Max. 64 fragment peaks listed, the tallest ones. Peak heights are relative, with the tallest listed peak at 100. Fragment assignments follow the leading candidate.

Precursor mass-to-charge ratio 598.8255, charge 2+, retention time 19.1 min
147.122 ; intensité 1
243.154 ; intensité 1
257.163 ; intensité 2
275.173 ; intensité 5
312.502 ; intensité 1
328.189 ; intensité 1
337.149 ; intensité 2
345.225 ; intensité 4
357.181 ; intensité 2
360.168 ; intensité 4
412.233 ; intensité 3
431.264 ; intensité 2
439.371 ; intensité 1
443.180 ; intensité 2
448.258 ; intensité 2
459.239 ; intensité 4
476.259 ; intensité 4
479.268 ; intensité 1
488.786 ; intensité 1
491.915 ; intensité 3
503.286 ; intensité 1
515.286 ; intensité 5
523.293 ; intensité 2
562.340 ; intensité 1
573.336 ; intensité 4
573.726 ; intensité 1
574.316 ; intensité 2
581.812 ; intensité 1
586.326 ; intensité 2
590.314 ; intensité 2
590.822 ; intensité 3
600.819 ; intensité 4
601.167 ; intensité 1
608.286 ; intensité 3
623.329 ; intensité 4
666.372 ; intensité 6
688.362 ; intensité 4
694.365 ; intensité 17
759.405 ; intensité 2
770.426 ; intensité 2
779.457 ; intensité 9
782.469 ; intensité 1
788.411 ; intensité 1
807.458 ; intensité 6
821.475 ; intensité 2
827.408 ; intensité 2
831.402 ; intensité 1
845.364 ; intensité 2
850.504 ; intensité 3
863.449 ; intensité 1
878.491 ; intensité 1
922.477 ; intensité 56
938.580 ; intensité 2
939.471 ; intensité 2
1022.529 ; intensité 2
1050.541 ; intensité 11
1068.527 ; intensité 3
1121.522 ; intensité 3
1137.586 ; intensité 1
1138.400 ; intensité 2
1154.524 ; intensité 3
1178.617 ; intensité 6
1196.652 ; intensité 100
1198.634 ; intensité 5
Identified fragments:
* 275.173 = y2 +QK
* 503.286 = y4 +LD
* 574.316 = y5 +A
* 488.786 = y8++ +RVF
* 476.259 = b3 +[+57.0215]-YRV
* 623.329 = b4 +F
* 694.365 = b5 +A
* 807.458 = b6 +L
* 922.477 = b7 +D
* 1050.541 = b8 +Q
* 257.163 = y2-H2O
* 360.168 = b2-NH3
* 459.239 = b3-NH3
* 448.258 = a3
* 666.372 = a5
* 779.457 = a6
* 590.314 = precursor-NH3++
* 1196.652 = precursor
* 431.264 = VFAL internal
Top hit: [+57.0215]-YRVFALDQK (prob. 0.85) / something unlisted (prob. 0.15)
Precursor error: +1.2 ppm
Explained intensity: 70%
Bonds covered: 7 of 8
Order taken from the database: R2-V3

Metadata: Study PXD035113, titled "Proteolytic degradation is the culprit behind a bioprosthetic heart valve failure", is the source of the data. The sample was obtained from Homo sapiens. The sample was digested using trypsin. Recorded on maXis.